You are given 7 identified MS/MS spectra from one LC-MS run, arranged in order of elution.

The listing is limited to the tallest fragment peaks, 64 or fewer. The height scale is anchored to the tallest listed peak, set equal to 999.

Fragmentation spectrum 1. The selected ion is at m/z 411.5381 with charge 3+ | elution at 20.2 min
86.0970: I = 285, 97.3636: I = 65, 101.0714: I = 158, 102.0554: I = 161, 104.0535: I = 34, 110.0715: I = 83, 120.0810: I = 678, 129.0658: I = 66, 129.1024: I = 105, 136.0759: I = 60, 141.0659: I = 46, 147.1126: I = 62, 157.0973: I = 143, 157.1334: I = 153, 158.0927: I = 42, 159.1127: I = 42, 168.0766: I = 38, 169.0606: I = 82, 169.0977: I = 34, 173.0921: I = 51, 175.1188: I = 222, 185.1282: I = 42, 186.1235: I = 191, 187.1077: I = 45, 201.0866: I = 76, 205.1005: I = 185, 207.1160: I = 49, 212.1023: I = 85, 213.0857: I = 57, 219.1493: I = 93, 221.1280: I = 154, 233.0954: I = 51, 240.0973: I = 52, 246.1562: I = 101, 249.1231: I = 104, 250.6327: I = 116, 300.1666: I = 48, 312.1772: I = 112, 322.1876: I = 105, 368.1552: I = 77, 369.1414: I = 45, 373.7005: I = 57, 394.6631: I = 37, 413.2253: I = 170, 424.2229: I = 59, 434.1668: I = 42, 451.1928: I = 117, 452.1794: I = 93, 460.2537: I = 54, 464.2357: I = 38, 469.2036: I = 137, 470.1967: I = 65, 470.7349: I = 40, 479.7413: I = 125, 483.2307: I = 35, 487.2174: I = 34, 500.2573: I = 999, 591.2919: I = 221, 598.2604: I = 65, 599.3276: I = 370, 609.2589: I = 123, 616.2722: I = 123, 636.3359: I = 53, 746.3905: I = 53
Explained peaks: [(175.1188, "y1"), (312.1772, "y2"), (413.2253, "y3"), (207.1160, "y3++"), (500.2573, "y4"), (250.6327, "y4++"), (599.3276, "y5"), (300.1666, "y5++"), (746.3905, "y6"), (373.7005, "y6++"), (424.2229, "y7++"), (487.2174, "b5"), (483.2307, "y4-NH3"), (479.7413, "y8-H2O++"), (168.0766, "b2-H2O"), (169.0606, "b2-NH3"), (240.0973, "b3-NH3"), (368.1552, "b4-H2O"), (369.1414, "b4-NH3"), (469.2036, "b5-H2O"), (616.2722, "b6-H2O"), (101.0714, "a1"), (158.0927, "a2"), (129.0658, "internal GA"), (159.1127, "internal VS-CO"), (169.0977, "internal VS-H2O"), (173.0921, "internal AE-CO"), (187.1077, "internal VS"), (201.0866, "internal AE"), (221.1280, "internal TF-CO"), (249.1231, "internal TF"), (102.0554, "imm. E"), (110.0715, "imm. H"), (120.0810, "imm. F")]
Proposed sequence: QGAETFVSTHR
Assignment confidence: 0.99
Intensity explained: 63% | Protein match: Glycosyl transferase, family 25 (Pden_2757, A1B5P7) | Protein's organism: Paracoccus denitrificans

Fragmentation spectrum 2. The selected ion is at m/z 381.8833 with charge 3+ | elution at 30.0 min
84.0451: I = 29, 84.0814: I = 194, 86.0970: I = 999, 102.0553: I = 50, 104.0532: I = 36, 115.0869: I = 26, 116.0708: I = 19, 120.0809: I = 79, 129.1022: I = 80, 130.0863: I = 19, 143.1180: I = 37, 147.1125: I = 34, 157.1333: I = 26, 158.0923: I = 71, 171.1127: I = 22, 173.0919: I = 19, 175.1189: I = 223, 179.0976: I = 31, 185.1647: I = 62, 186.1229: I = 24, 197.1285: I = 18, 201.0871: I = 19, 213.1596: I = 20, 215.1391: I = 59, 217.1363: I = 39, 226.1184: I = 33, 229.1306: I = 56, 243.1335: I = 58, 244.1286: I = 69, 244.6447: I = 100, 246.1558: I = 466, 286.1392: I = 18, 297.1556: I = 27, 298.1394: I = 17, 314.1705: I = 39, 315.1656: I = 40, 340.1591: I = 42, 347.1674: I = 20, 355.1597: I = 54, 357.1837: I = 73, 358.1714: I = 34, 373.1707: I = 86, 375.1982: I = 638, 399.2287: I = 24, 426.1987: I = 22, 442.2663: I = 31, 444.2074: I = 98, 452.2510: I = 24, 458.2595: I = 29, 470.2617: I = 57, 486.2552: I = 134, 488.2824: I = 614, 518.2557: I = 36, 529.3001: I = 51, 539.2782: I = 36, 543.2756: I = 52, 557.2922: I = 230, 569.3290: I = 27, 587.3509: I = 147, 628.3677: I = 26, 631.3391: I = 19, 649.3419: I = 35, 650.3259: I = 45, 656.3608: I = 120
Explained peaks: [(175.1189, "y1"), (246.1558, "y2"), (375.1982, "y3"), (488.2824, "y4"), (244.6447, "y4++"), (587.3509, "y5"), (244.1286, "b2"), (373.1707, "b3"), (486.2552, "b4"), (557.2922, "b5"), (656.3608, "b6"), (158.0923, "y1-NH3"), (229.1306, "y2-NH3"), (357.1837, "y3-H2O"), (358.1714, "y3-NH3"), (179.0976, "y3-H2O++"), (226.1184, "b2-H2O"), (355.1597, "b3-H2O"), (539.2782, "b5-H2O"), (458.2595, "a4"), (529.3001, "a5"), (628.3677, "a6"), (143.1180, "internal AV-CO"), (171.1127, "internal AV"), (173.0919, "internal EA-CO"), (185.1647, "internal VI-CO"), (201.0871, "internal EA"), (213.1596, "internal VI"), (215.1391, "internal EI-CO"), (243.1335, "internal EI"), (314.1705, "internal EIA"), (442.2663, "internal KEIA"), (84.0451, "imm. E-H2O"), (84.0814, "imm. K-NH3"), (86.0970, "imm. L/I"), (102.0553, "imm. E")]
Proposed sequence: DKEIAVIEAR
Assignment confidence: 0.99
Intensity explained: 83% | Protein match: Band 7 protein (Pden_4673, A1BB40) | Protein's organism: Paracoccus denitrificans

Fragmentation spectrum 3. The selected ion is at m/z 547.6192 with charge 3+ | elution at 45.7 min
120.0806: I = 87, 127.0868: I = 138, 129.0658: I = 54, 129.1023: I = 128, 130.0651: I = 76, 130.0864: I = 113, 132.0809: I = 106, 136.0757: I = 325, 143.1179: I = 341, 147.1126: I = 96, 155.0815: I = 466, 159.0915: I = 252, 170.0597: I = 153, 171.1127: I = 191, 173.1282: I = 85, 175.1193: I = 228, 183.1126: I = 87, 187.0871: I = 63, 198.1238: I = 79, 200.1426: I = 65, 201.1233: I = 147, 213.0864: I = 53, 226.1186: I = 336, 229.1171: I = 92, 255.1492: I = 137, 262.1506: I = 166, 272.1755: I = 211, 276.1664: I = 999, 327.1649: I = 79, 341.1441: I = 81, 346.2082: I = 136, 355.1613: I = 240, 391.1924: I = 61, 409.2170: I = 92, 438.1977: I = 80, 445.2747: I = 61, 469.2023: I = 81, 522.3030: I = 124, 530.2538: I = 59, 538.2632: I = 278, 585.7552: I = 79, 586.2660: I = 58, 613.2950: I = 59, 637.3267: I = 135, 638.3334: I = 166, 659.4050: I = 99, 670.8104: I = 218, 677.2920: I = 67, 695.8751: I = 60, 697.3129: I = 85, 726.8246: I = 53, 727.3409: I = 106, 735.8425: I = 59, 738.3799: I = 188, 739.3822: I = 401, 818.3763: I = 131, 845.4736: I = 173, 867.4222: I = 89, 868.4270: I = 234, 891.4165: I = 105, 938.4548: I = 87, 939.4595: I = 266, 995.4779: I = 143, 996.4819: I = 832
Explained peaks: [(147.1126, "y1"), (346.2082, "y3"), (445.2747, "y4"), (659.4050, "y6"), (845.4736, "y8"), (229.1171, "b2"), (697.3129, "b6"), (129.1023, "y1-H2O"), (130.0864, "y1-NH3"), (201.1233, "a2")]
Proposed sequence: LDPDQQVGELTVAQK
Assignment confidence: 0.90
Intensity explained: 11% | Protein match: Ribose/galactose/methyl galactoside import ATP-binding protein (Pden_1683, A1B2N6) | Protein's organism: Paracoccus denitrificans

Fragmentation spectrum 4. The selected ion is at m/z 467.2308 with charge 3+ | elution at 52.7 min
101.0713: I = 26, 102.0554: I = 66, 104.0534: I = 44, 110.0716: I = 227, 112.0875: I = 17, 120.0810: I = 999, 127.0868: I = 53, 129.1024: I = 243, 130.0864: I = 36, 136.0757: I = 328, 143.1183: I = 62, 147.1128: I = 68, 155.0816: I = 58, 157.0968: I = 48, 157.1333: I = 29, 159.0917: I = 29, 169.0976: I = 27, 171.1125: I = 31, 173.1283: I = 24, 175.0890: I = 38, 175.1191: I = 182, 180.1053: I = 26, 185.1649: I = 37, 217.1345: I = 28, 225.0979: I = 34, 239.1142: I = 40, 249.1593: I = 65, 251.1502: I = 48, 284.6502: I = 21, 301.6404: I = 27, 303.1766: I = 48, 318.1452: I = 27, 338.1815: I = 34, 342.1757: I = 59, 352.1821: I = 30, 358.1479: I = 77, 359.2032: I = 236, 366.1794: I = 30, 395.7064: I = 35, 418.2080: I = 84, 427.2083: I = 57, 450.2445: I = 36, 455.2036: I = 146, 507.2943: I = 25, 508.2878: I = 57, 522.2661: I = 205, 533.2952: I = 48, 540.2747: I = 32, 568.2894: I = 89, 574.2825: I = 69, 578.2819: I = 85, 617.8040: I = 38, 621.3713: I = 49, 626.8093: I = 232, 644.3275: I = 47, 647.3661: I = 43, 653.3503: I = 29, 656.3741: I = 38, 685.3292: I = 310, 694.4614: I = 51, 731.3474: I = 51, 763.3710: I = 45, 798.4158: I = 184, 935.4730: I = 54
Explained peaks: [(175.1191, "y1"), (359.2032, "y3"), (180.1053, "y3++"), (522.2661, "y4"), (685.3292, "y5"), (798.4158, "y6"), (935.4730, "y7"), (578.2819, "y9++"), (626.8093, "y10++"), (418.2080, "y10+++"), (301.6404, "b5++"), (342.1757, "y3-NH3"), (617.8040, "y10-H2O++"), (217.1345, "a2"), (127.0868, "internal PG-CO"), (155.0816, "internal PG"), (251.1502, "internal HL"), (318.1452, "internal PGY"), (358.1479, "internal GYH"), (455.2036, "internal PGYH"), (568.2894, "internal PGYHL"), (731.3474, "internal PGYHLY"), (110.0716, "imm. H"), (112.0875, "imm. R-NH3"), (120.0810, "imm. F"), (136.0757, "imm. Y")]
Proposed sequence: FPGYHLYYPSR
Assignment confidence: 0.99
Intensity explained: 69% | Protein match: Transcriptional regulator, LysR family (Pden_3237, A1B724) | Protein's organism: Paracoccus denitrificans

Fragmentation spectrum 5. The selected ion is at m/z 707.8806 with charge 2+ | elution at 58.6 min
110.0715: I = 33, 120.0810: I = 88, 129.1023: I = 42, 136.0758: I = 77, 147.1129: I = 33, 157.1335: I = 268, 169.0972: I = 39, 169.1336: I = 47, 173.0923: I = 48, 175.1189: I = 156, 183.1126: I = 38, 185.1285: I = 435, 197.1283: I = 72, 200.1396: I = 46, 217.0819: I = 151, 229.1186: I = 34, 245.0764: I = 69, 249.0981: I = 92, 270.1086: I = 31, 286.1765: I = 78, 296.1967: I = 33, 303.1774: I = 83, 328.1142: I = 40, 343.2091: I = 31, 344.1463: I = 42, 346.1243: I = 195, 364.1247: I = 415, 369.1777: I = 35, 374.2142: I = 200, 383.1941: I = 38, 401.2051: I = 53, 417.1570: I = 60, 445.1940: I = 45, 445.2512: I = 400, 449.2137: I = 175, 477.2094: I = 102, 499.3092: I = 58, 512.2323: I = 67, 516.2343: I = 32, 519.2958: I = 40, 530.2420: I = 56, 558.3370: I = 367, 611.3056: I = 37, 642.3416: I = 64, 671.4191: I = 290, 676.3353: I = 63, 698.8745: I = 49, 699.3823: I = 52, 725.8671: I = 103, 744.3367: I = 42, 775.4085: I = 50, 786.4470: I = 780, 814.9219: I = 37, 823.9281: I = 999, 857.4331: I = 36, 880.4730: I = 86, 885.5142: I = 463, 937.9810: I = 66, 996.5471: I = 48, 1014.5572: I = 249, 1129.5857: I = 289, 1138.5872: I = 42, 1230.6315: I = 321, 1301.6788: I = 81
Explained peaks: [(175.1189, "y1"), (303.1774, "y2"), (374.2142, "y3"), (445.2512, "y4"), (558.3370, "y5"), (671.4191, "y6"), (786.4470, "y7"), (885.5142, "y8"), (1014.5572, "y9"), (1129.5857, "y10"), (1230.6315, "y11"), (1301.6788, "y12"), (185.1285, "b2"), (286.1765, "b3"), (401.2051, "b4"), (530.2420, "b5"), (744.3367, "b7"), (857.4331, "b8"), (996.5471, "y9-H2O"), (383.1941, "b4-H2O"), (512.2323, "b5-H2O"), (611.3056, "b6-H2O"), (157.1335, "a2"), (698.8745, "precursor-H2O++"), (173.0923, "internal AT"), (217.0819, "internal TD"), (229.1186, "internal EV"), (245.0764, "internal DE"), (328.1142, "internal TDE-H2O"), (344.1463, "internal DEV"), (346.1243, "internal TDE"), (445.1940, "internal TDEV"), (699.3823, "precursor-H2O++ 13C")]
Proposed sequence: LATDEVDLLAAQR
Assignment confidence: 0.99
Intensity explained: 64% | Protein match: L-ornithine N(alpha)-acyltransferase (Pden_4506, A1BAM6) | Protein's organism: Paracoccus denitrificans

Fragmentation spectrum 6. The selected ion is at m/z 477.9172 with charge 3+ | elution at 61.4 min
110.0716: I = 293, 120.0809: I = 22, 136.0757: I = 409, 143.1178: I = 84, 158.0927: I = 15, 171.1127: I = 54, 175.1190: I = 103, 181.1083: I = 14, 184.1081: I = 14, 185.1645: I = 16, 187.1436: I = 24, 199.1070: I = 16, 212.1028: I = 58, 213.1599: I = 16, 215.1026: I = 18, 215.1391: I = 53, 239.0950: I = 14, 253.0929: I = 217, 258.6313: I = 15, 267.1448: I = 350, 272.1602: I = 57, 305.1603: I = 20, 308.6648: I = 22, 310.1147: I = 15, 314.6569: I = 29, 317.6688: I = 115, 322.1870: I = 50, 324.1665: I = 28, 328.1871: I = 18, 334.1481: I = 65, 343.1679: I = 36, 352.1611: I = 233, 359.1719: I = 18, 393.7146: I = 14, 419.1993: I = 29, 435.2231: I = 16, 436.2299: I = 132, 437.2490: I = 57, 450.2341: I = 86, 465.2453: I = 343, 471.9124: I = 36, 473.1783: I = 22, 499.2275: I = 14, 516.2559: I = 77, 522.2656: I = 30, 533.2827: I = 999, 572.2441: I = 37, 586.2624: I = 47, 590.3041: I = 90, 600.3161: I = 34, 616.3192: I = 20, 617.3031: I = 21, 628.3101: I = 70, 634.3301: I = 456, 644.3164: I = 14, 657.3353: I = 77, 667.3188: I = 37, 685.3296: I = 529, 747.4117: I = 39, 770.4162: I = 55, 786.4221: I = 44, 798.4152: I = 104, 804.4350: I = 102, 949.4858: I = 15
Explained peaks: [(175.1190, "y1"), (322.1870, "y2"), (436.2299, "y3"), (533.2827, "y4"), (267.1448, "y4++"), (634.3301, "y5"), (317.6688, "y5++"), (747.4117, "y6"), (804.4350, "y7"), (253.0929, "b2"), (352.1611, "b3"), (465.2453, "b4"), (628.3101, "b5"), (314.6569, "b5++"), (685.3296, "b6"), (343.1679, "b6++"), (798.4152, "b7"), (450.2341, "b8++"), (158.0927, "y1-NH3"), (305.1603, "y2-NH3"), (419.1993, "y3-NH3"), (516.2559, "y4-NH3"), (258.6313, "y4-NH3++"), (616.3192, "y5-H2O"), (617.3031, "y5-NH3"), (308.6648, "y5-H2O++"), (786.4221, "y7-H2O"), (393.7146, "y7-H2O++"), (949.4858, "y8-H2O"), (334.1481, "b3-H2O"), (667.3188, "b6-H2O"), (324.1665, "a3"), (437.2490, "a4"), (600.3161, "a5"), (657.3353, "a6"), (770.4162, "a7"), (471.9124, "precursor-H2O+++"), (143.1178, "internal GI-CO"), (171.1127, "internal GI"), (184.1081, "internal PN-CO"), (185.1645, "internal VL-CO"), (187.1436, "internal IT-CO"), (199.1070, "internal TP"), (212.1028, "internal PN"), (213.1599, "internal VL"), (215.1026, "internal DV"), (215.1391, "internal IT"), (272.1602, "internal GIT"), (328.1871, "internal DVL"), (359.1719, "internal PNF"), (435.2231, "internal YGIT"), (110.0716, "imm. H"), (120.0809, "imm. F"), (136.0757, "imm. Y")]
Proposed sequence: HDVLYGITPNFR
Assignment confidence: 0.99
Intensity explained: 95% | Protein match: Lipoprotein (Pden_0431, A1AZ51) | Protein's organism: Paracoccus denitrificans

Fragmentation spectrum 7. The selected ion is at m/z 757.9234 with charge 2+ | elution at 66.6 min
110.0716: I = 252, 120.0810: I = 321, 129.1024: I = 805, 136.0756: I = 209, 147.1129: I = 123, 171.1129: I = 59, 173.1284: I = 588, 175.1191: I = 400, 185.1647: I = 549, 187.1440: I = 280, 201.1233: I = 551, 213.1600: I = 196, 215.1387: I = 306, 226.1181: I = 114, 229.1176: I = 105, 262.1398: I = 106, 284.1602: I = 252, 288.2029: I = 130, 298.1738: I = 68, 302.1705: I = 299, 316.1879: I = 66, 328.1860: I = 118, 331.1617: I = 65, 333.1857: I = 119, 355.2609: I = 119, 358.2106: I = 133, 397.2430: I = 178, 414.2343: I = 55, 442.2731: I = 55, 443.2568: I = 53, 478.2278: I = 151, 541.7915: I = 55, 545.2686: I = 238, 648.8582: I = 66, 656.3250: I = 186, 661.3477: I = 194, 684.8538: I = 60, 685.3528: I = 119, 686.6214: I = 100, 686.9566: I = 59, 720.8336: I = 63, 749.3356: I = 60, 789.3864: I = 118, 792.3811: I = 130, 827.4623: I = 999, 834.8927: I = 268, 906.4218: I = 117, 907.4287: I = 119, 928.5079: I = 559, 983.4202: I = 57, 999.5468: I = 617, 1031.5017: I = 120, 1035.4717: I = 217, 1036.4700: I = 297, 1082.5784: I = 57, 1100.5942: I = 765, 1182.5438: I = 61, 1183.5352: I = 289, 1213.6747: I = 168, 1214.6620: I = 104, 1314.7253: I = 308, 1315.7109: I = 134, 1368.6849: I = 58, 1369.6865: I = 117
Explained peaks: [(175.1191, "y1"), (288.2029, "y2"), (827.4623, "y7"), (414.2343, "y7++"), (928.5079, "y8"), (999.5468, "y9"), (1100.5942, "y10"), (1213.6747, "y11"), (1314.7253, "y12"), (201.1233, "b2"), (302.1705, "b3"), (1082.5784, "y10-H2O"), (541.7915, "y10-H2O++"), (648.8582, "y12-H2O++"), (284.1602, "b3-H2O"), (397.2430, "b4-H2O"), (173.1284, "a2"), (187.1440, "internal TL-CO"), (215.1387, "internal TL"), (298.1738, "internal TLT-H2O"), (316.1879, "internal TLT")]
Proposed sequence: TVTLTATPEALEIR
Assignment confidence: 0.99
Intensity explained: 49% | Protein match: DUF2218 domain-containing protein (Pden_3650, A1B873) | Protein's organism: Paracoccus denitrificans

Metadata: The sample originates from Paracoccus denitrificans SD1. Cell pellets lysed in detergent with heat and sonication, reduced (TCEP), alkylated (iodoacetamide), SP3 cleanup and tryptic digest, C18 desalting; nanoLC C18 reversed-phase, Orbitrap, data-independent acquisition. Recorded for this sample: material: cells. Proteins were subjected to digestion with trypsin. The instrument was Orbitrap Exploris 480, and the fragmentation method was HCD.